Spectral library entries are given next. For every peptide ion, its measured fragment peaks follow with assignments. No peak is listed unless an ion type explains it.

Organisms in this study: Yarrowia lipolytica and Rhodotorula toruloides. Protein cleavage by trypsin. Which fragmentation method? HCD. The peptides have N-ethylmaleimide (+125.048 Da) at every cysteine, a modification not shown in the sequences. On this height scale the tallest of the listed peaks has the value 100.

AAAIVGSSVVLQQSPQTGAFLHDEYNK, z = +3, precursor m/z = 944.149
[115.085]=6 = a2;
[143.080]=14 = b2;
[214.117]=50 = b3;
[242.149]=12 = LQ internal;
[256.164]=5 = AAI internal;
[299.207]=30 = a4;
[313.149]=7 = QSP internal;
[327.201]=31 = b4;
[426.270]=10 = b5;
[760.366]=13 = y13++;
[803.873]=18 = y14++;
[805.343]=14 = y6;
[859.396]=10 = y15-NH3++;
[918.431]=11 = y7;
[922.937]=7 = y16-H2O++;
[923.427]=14 = y16-NH3++;
[931.930]=13 = y16++;
[988.477]=15 = y17++;
[1038.009]=32 = y18++;
[1087.546]=11 = y19++;
[1131.062]=18 = y20++;
[1174.577]=24 = y21++;
[1193.555]=10 = y10;
[1203.089]=100 = y22++;
[1252.622]=88 = y23++;
[1294.594]=8 = y11;
[1309.166]=10 = y24++;
[1344.678]=6 = y25++;
[1519.715]=46 = y13;
[1606.750]=20 = y14
Assignment confidence: near certain, 99%

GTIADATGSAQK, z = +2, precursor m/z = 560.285
[129.101]=5 = y1-H2O;
[131.080]=4 = a2;
[147.112]=6 = y1;
[157.133]=3 = IA-CO internal;
[159.075]=6 = b2;
[185.128]=9 = IA internal;
[254.149]=49 = b3-H2O;
[272.160]=10 = b3;
[300.156]=7 = IAD internal;
[343.197]=6 = b4;
[433.239]=5 = y4;
[440.209]=6 = b5-H2O;
[490.261]=19 = y5;
[551.277]=17 = parent-H2O++;
[591.309]=30 = y6;
[630.308]=4 = b7;
[662.346]=33 = y7;
[759.361]=7 = y8-H2O;
[777.374]=91 = y8;
[830.398]=9 = y9-H2O;
[848.411]=100 = y9;
[961.501]=11 = y10
Assignment confidence: near certain, 99%